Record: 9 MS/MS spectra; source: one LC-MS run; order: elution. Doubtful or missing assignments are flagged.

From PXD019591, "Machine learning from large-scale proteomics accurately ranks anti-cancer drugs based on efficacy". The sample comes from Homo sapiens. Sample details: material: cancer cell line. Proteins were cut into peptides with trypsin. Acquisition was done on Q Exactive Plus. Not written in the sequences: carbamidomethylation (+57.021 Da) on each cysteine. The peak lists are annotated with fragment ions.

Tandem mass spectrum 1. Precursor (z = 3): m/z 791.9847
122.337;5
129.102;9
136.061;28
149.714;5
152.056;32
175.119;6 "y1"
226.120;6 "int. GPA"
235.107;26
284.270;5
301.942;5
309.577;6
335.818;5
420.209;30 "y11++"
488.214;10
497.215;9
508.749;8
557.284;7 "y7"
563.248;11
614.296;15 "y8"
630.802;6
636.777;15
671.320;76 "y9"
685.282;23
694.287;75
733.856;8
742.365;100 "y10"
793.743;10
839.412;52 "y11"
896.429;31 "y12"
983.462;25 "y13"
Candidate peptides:
* SGGGGGGNNNGGCCGGASGPAGGGGGGGPR - 0.90

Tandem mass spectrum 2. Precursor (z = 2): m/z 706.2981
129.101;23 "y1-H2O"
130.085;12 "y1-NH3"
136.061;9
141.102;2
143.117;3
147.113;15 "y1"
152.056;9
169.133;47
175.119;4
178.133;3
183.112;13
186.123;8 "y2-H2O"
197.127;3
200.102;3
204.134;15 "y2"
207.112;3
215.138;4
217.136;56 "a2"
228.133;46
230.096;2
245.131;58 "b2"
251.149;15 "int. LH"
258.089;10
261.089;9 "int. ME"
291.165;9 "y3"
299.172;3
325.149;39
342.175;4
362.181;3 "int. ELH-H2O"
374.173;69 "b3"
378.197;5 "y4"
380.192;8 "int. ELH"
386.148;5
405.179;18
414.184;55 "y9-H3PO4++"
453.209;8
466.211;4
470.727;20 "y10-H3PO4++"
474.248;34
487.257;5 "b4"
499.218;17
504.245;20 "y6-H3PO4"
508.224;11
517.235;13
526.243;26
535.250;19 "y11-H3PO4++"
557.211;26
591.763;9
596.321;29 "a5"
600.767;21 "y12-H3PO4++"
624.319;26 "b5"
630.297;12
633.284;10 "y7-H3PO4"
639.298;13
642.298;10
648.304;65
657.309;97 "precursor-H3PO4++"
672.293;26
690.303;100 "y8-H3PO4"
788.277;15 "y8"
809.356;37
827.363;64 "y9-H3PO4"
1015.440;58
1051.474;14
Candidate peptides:
* LMELHGEGS[+79.9663]SSGK - 0.95

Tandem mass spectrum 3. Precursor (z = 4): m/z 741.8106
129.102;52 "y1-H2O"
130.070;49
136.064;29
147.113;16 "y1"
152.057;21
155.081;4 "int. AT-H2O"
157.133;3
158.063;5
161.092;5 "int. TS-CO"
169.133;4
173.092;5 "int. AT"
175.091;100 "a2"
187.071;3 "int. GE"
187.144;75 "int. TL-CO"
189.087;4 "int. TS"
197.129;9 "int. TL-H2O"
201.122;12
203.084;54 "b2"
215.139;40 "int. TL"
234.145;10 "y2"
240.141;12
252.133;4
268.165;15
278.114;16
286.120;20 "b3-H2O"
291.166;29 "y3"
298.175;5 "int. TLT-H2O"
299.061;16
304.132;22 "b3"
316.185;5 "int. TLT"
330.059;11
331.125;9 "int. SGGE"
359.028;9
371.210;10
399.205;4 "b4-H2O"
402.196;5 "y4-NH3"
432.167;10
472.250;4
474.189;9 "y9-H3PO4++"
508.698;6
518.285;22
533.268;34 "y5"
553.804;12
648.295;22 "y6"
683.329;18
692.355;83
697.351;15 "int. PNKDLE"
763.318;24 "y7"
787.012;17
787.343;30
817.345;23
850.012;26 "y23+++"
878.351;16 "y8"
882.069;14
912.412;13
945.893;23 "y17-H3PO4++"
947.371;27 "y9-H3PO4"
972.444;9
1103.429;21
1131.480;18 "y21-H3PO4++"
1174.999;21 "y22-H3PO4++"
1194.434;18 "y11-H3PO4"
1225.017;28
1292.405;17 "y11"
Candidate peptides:
* MATLTSGGEKPNKDLESCS[+79.9663]DDDNQGSK - 0.95

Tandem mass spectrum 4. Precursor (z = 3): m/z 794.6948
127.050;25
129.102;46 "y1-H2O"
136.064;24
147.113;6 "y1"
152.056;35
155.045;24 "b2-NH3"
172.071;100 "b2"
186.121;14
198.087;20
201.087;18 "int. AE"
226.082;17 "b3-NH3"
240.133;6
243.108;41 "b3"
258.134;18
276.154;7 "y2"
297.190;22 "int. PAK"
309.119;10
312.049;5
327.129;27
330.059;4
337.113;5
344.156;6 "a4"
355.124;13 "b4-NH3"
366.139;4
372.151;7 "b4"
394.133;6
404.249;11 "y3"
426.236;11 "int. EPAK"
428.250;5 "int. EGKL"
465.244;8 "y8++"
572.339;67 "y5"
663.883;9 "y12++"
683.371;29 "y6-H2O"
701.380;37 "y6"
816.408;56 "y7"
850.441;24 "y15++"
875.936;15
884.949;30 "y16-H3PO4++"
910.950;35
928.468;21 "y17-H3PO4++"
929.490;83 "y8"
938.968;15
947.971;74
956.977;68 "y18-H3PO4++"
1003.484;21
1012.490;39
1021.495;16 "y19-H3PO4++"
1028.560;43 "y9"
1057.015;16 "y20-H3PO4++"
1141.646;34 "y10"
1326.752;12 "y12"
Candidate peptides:
* GNAEGSS[+79.9663]DEEGKLVIDEPAKEK - 0.90
* GNAEGS[+79.9663]SDEEGKLVIDEPAKEK - 0.10
Localization is not certain.

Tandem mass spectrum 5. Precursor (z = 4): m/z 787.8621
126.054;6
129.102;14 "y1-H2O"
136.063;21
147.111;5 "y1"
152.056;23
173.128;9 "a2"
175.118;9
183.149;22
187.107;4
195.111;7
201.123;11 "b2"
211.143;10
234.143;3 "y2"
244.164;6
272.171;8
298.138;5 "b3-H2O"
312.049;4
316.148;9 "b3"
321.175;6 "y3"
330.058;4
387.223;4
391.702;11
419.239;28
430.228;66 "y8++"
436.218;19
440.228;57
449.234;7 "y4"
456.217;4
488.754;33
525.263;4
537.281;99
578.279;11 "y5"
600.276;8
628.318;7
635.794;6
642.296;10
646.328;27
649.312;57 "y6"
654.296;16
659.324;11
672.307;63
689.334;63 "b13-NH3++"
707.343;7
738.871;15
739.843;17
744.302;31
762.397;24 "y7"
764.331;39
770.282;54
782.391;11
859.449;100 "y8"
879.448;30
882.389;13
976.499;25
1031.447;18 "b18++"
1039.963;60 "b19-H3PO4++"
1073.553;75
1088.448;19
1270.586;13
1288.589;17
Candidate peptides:
* LSDVDANTAIKHEEQS[+79.9663]NEDIPIAEQSSK - 0.50
* LSDVDANT[+79.9663]AIKHEEQSNEDIPIAEQSSK - 0.35
Localization is not certain.

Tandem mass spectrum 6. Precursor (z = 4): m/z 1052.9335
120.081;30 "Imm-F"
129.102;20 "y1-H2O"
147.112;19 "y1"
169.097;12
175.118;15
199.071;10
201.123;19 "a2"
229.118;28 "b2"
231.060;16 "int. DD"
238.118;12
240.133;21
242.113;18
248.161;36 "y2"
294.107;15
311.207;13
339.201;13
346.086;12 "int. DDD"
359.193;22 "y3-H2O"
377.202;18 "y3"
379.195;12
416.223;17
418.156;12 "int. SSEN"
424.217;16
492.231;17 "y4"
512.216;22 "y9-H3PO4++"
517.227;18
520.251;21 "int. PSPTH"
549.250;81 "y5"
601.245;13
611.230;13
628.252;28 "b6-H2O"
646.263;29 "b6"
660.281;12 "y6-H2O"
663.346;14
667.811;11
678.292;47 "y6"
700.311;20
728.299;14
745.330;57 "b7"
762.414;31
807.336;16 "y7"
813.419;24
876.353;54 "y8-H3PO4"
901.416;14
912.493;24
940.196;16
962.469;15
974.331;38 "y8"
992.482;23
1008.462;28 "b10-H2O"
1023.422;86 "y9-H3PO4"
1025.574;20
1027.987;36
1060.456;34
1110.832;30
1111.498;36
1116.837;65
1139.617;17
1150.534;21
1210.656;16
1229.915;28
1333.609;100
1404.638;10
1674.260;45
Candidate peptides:
* VESSENVPSPTHPPVVINAADDDEDDDDQFS[+79.9663]EEGDETK - 0.90

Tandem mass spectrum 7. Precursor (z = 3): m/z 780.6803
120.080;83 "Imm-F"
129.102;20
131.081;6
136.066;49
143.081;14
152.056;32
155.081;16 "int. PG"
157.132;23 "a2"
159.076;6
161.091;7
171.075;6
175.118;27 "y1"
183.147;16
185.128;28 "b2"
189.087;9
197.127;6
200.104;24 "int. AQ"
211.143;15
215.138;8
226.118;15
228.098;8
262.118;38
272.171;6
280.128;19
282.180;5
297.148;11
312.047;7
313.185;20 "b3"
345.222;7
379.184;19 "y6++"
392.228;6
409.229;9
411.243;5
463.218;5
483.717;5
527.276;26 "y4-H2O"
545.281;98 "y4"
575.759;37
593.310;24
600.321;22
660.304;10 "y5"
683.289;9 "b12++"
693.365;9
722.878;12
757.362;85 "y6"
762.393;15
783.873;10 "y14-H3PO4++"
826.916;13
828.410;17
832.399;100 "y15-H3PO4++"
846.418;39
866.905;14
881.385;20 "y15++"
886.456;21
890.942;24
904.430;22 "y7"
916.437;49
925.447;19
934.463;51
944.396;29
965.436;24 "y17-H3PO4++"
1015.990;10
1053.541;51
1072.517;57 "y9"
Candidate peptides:
* IAQVS[+79.9663]PGPRDS[+79.9663]PAFPDSPWR - 0.99

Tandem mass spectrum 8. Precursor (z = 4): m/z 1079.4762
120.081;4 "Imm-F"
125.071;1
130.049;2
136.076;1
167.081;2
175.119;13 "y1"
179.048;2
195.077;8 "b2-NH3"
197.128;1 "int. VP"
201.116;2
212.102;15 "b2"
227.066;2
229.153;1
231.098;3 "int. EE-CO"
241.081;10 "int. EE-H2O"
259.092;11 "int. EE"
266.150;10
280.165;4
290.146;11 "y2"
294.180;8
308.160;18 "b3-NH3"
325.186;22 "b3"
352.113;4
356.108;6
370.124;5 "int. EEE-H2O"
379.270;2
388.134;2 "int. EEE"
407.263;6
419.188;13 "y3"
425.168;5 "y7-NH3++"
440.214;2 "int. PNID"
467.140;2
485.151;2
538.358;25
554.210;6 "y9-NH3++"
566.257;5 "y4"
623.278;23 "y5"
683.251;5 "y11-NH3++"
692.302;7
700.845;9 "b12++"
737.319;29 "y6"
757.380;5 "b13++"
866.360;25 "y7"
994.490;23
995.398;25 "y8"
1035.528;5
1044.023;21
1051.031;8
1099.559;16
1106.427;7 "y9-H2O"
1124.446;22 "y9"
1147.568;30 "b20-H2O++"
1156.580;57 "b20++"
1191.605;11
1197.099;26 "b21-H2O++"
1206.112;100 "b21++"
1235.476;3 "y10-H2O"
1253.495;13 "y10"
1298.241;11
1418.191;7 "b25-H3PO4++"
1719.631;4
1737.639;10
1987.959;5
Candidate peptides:
* NPLPNIDHELQELLIDRGEDVPS[+79.9663]EEEEEEENGFEDR - 0.90

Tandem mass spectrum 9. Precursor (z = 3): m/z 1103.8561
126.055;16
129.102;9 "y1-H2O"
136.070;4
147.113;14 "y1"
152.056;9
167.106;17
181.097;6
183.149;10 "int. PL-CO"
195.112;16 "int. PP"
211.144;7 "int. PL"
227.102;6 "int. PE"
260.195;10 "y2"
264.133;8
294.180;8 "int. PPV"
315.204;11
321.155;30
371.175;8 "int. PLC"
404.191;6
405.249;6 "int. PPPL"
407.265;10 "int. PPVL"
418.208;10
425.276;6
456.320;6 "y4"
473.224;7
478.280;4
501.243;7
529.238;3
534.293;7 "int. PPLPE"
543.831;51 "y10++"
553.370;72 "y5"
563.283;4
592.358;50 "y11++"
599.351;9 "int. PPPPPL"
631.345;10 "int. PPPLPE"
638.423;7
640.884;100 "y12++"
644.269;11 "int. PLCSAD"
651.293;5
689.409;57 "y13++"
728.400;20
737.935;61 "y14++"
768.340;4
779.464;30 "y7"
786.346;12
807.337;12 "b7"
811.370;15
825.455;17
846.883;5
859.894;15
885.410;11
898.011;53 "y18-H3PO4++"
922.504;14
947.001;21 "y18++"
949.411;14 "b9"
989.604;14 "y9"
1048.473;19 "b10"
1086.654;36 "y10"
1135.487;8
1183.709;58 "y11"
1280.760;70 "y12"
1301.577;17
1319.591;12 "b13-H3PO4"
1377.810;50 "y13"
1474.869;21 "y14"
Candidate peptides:
* YPLCSADAAVSTT[+79.9663]PPGS[+79.9663]PPPPPPLPEPPVLK - 0.40
* YPLCSADAAVS[+79.9663]TTPPGS[+79.9663]PPPPPPLPEPPVLK - 0.40
* YPLCSADAAVST[+79.9663]TPPGS[+79.9663]PPPPPPLPEPPVLK - 0.15
Localization is not certain.